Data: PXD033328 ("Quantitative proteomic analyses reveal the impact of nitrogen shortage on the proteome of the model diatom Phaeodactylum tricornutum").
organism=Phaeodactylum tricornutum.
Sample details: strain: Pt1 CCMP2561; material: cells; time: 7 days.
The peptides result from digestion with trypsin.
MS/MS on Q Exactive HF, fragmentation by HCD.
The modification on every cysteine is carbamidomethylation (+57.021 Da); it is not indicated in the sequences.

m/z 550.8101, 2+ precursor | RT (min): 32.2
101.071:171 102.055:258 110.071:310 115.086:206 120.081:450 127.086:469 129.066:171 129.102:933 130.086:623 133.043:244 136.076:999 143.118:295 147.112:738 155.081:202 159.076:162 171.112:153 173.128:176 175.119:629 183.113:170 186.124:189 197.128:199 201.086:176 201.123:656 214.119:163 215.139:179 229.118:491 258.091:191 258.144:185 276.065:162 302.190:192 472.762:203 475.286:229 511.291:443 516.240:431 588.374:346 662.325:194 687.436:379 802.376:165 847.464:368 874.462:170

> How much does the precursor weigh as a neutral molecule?
Result 1099.606 Da; calc: (m/z − 1.00728) × 2.

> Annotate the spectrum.
ion	m/z
y1	147.112
y4	475.286
y5	588.374
y6	687.436
y7	847.464
y8²⁺	472.762
y1-NH3	130.086
a2	129.102
Q immonium	101.071
C(cam) immonium	133.043

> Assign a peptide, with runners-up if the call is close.
VGPCVITQVK, probability 99%

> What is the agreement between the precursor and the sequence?
The expected m/z is 550.8103, making the error -0.3 ppm.

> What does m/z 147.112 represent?
Assignment for m/z 147.112: y1, i.e. the last residue (K), charge 1+.

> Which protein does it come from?
Large ribosomal subunit protein uL3c (rpl3, A0T0H8), residues 30 to 39.

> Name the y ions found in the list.
y1, y4, y5, y6, y7 and y8.